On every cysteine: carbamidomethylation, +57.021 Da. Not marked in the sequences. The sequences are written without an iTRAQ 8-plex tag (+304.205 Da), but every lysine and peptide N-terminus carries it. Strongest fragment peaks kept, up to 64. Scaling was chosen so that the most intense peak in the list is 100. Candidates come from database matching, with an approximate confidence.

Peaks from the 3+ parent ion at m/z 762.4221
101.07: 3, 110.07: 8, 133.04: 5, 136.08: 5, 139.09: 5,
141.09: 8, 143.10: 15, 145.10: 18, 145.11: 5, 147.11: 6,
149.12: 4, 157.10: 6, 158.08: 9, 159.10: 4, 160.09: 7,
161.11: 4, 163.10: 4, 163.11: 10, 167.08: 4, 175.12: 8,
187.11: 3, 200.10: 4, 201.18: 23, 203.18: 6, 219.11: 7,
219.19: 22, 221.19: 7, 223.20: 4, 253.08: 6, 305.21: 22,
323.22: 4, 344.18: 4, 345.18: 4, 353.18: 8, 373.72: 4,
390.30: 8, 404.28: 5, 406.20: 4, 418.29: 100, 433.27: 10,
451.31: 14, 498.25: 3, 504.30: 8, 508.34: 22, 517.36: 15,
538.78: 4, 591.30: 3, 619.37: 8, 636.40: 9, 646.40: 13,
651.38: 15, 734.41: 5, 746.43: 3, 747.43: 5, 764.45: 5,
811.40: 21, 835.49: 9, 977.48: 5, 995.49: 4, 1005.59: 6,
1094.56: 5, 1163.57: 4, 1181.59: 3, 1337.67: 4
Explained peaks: 508.34 (y2+); 305.21 (intact tag); 811.40 (b4+); 651.38 (b3+); 451.31 (y1+); 433.27 (b1+); 835.49 (y5+); 636.40 (y3+); 504.30 (b2+); 619.37 (y3-NH3+); 1005.59 (y7+); 764.45 (y4+); 747.43 (y4-NH3+); 977.48 (b6-H2O+); 1094.56 (b7+); 133.04 (imm(C(cam))); 1163.57 (b8-H2O+); 995.49 (b6+); 1337.67 (b10+); 1181.59 (b8+); 101.07 (imm(Q))
Match: QAFCPSVSVGLAQQGK (confident, 99%)
Molecular formula: C86[13C]14H165N27[15N]2O29S | Calculated monoisotopic mass: 2284.2459 Da | Precursor mass error: -0.6 ppm | Share of listed intensity explained: 32% | Backbone bonds with an ion: 14 of 15 | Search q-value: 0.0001 | Protein match: AP-2 complex subunit alpha (C7M84_007735, A0A423TBL1) | Protein positions: 632-647 | Organism: Penaeus vannamei | Observed mass: 2284.244 Da | Order not fixed by the main ion series: P5-S6

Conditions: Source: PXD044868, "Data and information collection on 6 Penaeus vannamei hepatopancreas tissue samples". The sample was taken from Penaeus vannamei. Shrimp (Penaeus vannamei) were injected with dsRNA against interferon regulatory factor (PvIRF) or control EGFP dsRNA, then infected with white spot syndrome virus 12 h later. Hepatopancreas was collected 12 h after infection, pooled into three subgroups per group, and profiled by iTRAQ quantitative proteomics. The sample: material: hepatopancreas; treatment: white spot syndrome virus infection; time: 12 h post infection. The proteins had been digested by trypsin. What were the spectra measured on? Q Exactive HF.